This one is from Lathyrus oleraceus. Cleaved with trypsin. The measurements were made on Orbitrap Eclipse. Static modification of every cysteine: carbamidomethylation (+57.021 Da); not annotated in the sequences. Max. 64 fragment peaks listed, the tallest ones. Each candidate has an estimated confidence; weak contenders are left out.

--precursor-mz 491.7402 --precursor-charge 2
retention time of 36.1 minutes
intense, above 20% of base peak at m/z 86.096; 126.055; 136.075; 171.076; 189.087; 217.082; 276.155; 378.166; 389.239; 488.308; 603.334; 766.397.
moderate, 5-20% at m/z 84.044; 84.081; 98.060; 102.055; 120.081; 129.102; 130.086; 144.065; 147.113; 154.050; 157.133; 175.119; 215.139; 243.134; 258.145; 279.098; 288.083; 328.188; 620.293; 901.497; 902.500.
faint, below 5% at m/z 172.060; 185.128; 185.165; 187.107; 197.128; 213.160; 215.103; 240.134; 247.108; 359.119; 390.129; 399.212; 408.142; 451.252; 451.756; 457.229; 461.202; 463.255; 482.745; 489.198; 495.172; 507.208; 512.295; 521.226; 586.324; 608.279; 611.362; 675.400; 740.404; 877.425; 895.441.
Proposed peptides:
* SEYDVLEK	99%
Mods: none | Formula: C43H67N9O17 | Precursor mass error: +0.4 ppm | From protein: MAR-binding filament-like protein 1-1 (KIW84_074473, A0A9D4ZZZ5) | Protein positions: 456-463 | Organism: Pisum sativum | Residues the ladder does not order: none
Peaks accounted for:
147.113  y1
276.155  y2
389.239  y3
488.308  y4
603.334  y5
766.397  y6
895.441  y7
217.082  b2
495.172  b4
129.102  y1-H2O
130.086  y1-NH3
258.145  y2-H2O
877.425  y7-H2O
189.087  a2
185.165  int(VL-CO)
187.107  int(DV-CO)
213.160  int(VL)
215.103  int(DV)
215.139  int(LE-CO)
243.134  int(LE)
279.098  int(YD)
328.188  int(DVL)
378.166  int(YDV)
390.129  int(EYD-H2O)
408.142  int(EYD)
457.229  int(DVLE)
507.208  int(EYDV)
84.044  imm E-H2O
84.081  imm K-NH3
86.096  imm L/I
102.055  imm E
136.075  imm Y